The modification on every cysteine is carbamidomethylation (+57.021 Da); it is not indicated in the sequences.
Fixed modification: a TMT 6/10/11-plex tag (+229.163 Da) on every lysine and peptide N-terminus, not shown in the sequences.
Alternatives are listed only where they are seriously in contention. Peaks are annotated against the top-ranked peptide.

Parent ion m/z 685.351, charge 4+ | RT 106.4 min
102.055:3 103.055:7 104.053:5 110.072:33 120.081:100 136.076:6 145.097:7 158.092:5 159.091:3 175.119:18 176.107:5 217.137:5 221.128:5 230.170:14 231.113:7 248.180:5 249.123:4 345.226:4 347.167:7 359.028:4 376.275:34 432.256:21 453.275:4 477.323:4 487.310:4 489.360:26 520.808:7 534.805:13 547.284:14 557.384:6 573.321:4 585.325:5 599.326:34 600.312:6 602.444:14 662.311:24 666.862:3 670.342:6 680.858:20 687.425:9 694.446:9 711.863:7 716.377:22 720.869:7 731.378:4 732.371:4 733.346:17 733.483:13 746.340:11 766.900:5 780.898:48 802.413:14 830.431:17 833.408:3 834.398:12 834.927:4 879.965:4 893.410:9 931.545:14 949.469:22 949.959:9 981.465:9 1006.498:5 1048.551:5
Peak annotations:
175.119 y1
345.226 y3
432.256 y4
547.284 y5
833.408 y8
487.310 b3
687.425 b5
931.545 b7
534.805 b8(2+)
599.326 b9(2+)
680.858 b10(2+)
716.377 b11(2+)
780.898 b12(2+)
830.431 b13(2+)
879.965 b14(2+)
158.092 y1-NH3
221.128 internal FT-CO
231.113 internal FT-H2O
249.123 internal FT
102.055 immonium E
110.072 immonium H
120.081 immonium F
136.076 immonium Y
230.170 tag ion
Sequences that fit:
1) SLGISPFHEYAEVVFTANDSGLR	90%
Calculated monoisotopic mass: 2737.3914 Da | Share of listed intensity explained: 54% | Bonds covered: 15 of 22 | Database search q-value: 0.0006 | Species: Canis lupus | Observed mass: 2737.375 Da | Order not shown by the fragments: S1-G3, I4-S5, P6-F7, T16-N18, G21-L22

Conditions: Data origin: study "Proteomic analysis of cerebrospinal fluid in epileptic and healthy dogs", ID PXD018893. Taxonomy: Canis lupus familiaris. CSF proteins (35 µg) reduced, alkylated, acetone-precipitated, trypsin-digested, TMT sixplex labelled with pooled internal standard; nanoLC on 50 cm PepMap C18, 120 min gradient, Q Exactive Plus positive mode DDA Top8 with HCD. The protein sample was treated with trypsin for digestion. The peptides were measured on Q Exactive Plus.